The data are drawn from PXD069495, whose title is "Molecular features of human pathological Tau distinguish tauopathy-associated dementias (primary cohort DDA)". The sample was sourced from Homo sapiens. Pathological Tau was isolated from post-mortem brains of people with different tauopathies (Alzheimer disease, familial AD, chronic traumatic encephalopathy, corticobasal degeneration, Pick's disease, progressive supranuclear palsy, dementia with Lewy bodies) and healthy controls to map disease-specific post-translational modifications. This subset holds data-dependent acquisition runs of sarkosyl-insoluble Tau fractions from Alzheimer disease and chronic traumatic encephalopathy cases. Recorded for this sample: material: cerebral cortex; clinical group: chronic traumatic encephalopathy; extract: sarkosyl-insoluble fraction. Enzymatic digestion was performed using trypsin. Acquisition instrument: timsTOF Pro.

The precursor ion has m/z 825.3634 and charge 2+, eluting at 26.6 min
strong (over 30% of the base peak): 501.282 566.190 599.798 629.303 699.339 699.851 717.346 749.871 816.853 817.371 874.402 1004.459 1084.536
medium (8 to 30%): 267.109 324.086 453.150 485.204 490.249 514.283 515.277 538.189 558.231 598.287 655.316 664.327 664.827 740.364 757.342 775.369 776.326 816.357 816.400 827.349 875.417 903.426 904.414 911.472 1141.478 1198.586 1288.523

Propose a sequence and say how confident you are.
C(+47.98)TAQNPLGSTDTHTR [90%]

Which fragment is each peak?
y4: 514.283
y5: 629.303
y7: 817.371
y8: 874.402
y10: 1084.536
y11: 1198.586
y11++: 599.798
y13++: 699.339
y14++: 749.871
b3: 324.086
b5: 566.190
b7: 776.326
y12-NH3++: 655.316
parent-H2O++: 816.357
parent-NH3++: 816.853

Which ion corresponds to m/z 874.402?
The ion observed at m/z 874.402 is y8. It represents the last 8 residues (GSTDTHTR), charge 1+.